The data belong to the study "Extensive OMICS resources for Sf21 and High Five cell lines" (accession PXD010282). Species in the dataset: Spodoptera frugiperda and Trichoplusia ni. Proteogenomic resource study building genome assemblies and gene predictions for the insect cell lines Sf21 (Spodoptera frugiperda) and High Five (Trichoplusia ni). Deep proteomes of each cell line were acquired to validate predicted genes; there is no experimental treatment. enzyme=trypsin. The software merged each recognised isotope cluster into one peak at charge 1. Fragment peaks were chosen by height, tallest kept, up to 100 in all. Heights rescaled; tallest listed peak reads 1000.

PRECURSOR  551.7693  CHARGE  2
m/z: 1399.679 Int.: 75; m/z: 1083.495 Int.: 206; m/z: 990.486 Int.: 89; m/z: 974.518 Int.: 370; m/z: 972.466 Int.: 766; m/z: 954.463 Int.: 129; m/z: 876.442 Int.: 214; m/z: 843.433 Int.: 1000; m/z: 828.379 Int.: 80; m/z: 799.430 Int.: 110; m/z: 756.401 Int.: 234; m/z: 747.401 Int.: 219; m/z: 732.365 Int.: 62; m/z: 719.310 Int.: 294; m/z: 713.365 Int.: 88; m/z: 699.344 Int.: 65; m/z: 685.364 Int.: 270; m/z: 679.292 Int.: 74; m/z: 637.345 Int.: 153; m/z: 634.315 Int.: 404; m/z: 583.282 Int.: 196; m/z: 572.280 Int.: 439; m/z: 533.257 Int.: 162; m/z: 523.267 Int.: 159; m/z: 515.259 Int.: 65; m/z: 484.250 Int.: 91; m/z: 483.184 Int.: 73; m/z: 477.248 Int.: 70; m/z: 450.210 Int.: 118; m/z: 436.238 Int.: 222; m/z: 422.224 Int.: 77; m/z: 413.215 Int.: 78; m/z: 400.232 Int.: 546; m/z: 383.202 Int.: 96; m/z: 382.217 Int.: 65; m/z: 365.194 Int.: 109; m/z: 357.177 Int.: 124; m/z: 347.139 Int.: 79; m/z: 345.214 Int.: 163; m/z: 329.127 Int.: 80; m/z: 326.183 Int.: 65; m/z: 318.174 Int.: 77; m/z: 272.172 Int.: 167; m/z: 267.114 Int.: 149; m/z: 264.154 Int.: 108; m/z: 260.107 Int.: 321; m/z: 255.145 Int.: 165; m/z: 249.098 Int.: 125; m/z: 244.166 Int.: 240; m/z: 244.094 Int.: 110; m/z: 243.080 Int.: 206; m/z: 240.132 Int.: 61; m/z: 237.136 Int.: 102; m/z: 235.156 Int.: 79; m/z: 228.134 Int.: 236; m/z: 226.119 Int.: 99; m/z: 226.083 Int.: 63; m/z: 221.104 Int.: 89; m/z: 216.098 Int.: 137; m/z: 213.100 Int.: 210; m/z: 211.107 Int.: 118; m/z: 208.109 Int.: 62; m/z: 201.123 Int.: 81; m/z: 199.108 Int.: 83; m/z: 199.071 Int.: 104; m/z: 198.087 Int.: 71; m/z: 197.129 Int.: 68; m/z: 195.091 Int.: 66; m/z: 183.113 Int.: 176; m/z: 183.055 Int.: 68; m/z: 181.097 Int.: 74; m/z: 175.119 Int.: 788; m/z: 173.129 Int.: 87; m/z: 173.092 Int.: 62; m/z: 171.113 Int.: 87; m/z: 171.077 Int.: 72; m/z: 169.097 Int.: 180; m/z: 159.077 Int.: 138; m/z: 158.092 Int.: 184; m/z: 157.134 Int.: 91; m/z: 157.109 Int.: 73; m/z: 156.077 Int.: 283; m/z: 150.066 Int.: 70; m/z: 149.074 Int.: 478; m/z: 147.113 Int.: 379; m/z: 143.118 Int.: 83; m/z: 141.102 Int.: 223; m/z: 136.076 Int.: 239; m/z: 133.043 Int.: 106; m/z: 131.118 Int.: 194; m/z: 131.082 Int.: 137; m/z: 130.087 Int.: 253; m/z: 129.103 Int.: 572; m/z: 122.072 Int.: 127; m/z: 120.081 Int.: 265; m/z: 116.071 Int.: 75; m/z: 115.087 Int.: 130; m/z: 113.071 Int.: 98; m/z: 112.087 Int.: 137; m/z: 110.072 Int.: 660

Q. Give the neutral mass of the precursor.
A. The expression (m/z − 1.00728) × 2 evaluates to 1101.524 Da.

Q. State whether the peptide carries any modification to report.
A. No reportable modification.

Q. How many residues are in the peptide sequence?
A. A total of 10 residues.

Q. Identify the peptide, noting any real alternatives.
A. {"MQSALGDQPR": "99%"}

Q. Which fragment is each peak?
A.
| m/z | ion |
|---|---|
| 175.119 | y1 |
| 272.172 | y2 |
| 400.232 | y3 |
| 515.259 | y4 |
| 572.280 | y5 |
| 685.364 | y6 |
| 756.401 | y7 |
| 843.433 | y8 |
| 422.224 | y8^2 |
| 260.107 | b2 |
| 347.139 | b3 |
| 157.109 | y1-H2O |
| 158.092 | y1-NH3 |
| 255.145 | y2-NH3 |
| 382.217 | y3-H2O |
| 383.202 | y3-NH3 |
| 413.215 | y8-H2O^2 |
| 954.463 | y9-NH3 |
| 477.248 | y9-H2O^2 |
| 243.080 | b2-NH3 |
| 329.127 | b3-H2O |
| 357.177 | int(ALGD) |
| 112.087 | R-NH3 immonium |

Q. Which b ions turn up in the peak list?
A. b2 and b3.

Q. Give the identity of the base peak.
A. The ion y8 accounts for m/z 843.433: the last 8 residues (SALGDQPR), charge 1+.

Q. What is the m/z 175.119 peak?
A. The ion y1 gives the peak at m/z 175.119; it corresponds to the last residue (R), charge 1+.